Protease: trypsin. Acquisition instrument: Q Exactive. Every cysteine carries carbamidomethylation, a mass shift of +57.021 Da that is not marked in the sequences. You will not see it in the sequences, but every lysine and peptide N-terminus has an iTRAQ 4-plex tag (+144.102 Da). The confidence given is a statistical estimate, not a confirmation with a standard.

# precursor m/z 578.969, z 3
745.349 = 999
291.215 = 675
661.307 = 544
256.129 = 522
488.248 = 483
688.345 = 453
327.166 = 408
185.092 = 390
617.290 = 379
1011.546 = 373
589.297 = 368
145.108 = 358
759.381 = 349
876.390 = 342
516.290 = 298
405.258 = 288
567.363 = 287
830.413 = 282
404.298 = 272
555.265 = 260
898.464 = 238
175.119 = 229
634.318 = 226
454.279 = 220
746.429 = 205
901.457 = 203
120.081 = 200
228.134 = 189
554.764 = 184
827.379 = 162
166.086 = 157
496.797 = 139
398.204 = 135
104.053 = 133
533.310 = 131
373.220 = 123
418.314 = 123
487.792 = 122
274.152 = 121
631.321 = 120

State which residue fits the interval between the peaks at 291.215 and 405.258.
With a residue mass of 114.043, asparagine (N) matches the gap of 114.043.

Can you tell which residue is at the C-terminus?
Residue: lysine (K).

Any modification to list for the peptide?
No.

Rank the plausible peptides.
EVDEQMLNVQNK - confident

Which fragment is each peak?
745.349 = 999 b5
291.215 = 675 y1
661.307 = 544 ?
256.129 = 522 ?
488.248 = 483 b3
688.345 = 453 ?
327.166 = 408 ?
185.092 = 390 ?
617.290 = 379 b4
1011.546 = 373 ?
589.297 = 368 a4
145.108 = 358 intact tag
759.381 = 349 ?
876.390 = 342 b6
516.290 = 298 y3-NH3
405.258 = 288 y2
567.363 = 287 ?
830.413 = 282 ?
404.298 = 272 ?
555.265 = 260 ?
898.464 = 238 ?
175.119 = 229 ?
634.318 = 226 ?
454.279 = 220 ?
746.429 = 205 y5
901.457 = 203 ?
120.081 = 200 ?
228.134 = 189 ?
554.764 = 184 ?
827.379 = 162 ?
166.086 = 157 ?
496.797 = 139 ?
398.204 = 135 ?
104.053 = 133 imm(M)
533.310 = 131 ?
373.220 = 123 b2
418.314 = 123 ?
487.792 = 122 ?
274.152 = 121 b1
631.321 = 120 ?

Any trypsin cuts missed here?
The peptide contains none.